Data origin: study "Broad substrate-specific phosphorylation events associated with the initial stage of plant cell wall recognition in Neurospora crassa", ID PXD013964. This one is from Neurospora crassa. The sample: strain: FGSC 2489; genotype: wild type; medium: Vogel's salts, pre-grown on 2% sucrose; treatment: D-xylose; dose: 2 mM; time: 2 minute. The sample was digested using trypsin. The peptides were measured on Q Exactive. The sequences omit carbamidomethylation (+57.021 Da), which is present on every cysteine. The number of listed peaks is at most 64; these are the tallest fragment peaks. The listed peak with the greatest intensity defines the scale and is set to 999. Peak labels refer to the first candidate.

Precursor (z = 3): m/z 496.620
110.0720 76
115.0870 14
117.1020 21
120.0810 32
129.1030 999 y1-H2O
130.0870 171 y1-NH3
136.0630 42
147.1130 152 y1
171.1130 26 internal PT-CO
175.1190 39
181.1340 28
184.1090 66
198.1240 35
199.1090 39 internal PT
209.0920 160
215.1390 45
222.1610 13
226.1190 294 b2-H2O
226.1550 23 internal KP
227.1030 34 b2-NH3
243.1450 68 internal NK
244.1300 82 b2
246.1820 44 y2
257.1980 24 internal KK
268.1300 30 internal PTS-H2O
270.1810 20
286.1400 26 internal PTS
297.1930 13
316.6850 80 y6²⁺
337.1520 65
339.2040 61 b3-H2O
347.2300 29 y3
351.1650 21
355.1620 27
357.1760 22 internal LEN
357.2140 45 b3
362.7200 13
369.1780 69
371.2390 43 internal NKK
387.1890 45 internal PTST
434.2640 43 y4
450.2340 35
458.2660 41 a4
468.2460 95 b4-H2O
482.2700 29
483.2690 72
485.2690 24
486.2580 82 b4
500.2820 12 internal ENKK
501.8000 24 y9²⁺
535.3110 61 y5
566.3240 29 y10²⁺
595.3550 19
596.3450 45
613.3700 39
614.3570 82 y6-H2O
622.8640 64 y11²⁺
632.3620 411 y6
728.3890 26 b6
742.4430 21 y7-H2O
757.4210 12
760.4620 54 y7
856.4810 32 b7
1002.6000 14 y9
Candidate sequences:
- DKLENKKPTSTVK 99%
PTMs: none; Chemical formula: C64H114N18O22; Calculated monoisotopic mass: 1486.8355 Da; Bonds covered: 10 of 12; Protein match: FK506-binding protein 4 (fkr-4, Q7SCN0); Measured neutral mass: 1486.838 Da